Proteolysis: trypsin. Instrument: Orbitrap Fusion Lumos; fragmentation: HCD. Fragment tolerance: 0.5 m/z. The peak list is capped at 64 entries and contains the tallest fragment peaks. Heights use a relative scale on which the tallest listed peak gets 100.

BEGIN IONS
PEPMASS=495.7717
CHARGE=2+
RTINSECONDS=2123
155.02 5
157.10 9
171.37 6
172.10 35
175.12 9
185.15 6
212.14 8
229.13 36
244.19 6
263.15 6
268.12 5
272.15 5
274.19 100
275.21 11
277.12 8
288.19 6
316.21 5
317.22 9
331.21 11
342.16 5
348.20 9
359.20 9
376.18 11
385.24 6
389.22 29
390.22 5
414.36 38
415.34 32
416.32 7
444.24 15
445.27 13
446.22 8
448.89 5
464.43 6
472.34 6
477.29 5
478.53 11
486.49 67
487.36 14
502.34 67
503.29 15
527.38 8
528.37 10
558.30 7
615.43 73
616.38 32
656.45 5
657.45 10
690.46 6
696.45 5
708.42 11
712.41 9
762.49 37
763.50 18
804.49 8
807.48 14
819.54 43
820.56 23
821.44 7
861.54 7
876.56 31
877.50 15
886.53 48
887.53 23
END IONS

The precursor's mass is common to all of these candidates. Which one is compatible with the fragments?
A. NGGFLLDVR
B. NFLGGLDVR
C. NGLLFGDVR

A, namely NGGFLLDVR. Ion types: b and y; matched: 11 for A, 6 for B and 7 for C.

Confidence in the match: almost certain, 99%
Identified fragments: {"b2-17": 155.02, "y1-18": 157.10, "b2": 172.10, "y1": 175.12, "b3-17": 212.14, "b3": 229.13, "y2": 274.19, "a4": 348.20, "b4-17": 359.20, "b4": 376.18, "y3": 389.22, "y3 iso1": 390.22, "b5-17": 472.34, "p-18^2": 486.49, "y4": 502.34, "y4 iso1": 503.29, "y5": 615.43, "y5 iso1": 616.38, "y6": 762.49, "y6 iso1": 763.50, "y7": 819.54, "y7 iso1": 820.56, "y8": 876.56, "y8 iso1": 877.50}